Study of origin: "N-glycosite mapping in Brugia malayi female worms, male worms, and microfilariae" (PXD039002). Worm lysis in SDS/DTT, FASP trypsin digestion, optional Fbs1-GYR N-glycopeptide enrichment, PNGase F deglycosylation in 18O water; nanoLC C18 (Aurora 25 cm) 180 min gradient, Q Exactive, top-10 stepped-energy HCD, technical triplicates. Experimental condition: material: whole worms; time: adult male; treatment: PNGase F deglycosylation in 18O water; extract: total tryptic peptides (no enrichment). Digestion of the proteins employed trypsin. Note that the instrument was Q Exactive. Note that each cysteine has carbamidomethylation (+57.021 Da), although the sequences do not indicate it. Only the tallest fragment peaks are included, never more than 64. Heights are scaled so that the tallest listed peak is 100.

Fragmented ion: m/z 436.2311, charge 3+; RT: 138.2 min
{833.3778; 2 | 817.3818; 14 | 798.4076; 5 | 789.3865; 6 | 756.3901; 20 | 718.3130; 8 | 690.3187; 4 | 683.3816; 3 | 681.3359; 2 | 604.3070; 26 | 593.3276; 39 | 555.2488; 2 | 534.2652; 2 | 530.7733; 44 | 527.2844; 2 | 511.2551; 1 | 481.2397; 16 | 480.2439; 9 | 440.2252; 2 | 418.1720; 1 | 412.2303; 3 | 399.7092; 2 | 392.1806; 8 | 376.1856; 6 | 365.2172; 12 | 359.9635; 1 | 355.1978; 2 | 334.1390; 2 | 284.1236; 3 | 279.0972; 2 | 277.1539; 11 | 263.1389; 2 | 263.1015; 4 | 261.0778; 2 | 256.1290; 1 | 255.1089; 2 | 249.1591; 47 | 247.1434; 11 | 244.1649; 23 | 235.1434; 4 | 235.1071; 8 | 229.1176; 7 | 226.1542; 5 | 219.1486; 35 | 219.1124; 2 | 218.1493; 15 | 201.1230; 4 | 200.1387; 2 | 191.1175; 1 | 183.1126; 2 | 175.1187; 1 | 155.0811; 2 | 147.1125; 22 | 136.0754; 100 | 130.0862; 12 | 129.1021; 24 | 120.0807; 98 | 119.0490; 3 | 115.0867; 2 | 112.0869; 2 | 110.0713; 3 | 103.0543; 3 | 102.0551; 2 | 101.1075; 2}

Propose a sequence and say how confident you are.
VFVYDRPGEPK (prob. 0.99)

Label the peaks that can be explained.
  101.1075 K immonium
  102.0551 E immonium
  112.0869 R-NH3 immonium
  120.0807 F immonium
  129.1021 y_1-H2O
  130.0862 y_1-NH3
  136.0754 Y immonium
  147.1125 y_1
  155.0811 internal PG
  219.1486 a_2
  226.1542 y_2-H2O
  235.1434 internal VY-CO
  244.1649 y_2
  247.1434 b_2
  263.1389 internal VY
  279.0972 internal YD
  284.1236 internal PGE
  355.1978 y_3-H2O
  399.7092 y_7²⁺
  440.2252 internal RPGE
  481.2397 y_8²⁺
  527.2844 y_5
  530.7733 y_9²⁺
  534.2652 internal VYDR
  604.3070 y_10²⁺
  683.3816 y_6
  798.4076 y_7
Probable co-eluting peptide: LYLDFAK, 2+, precursor 435.24. Ions: y_2 218.1493, b_2 277.1539, y_3 365.2172, y_4 480.2439, y_5 593.3276, y_6 756.3901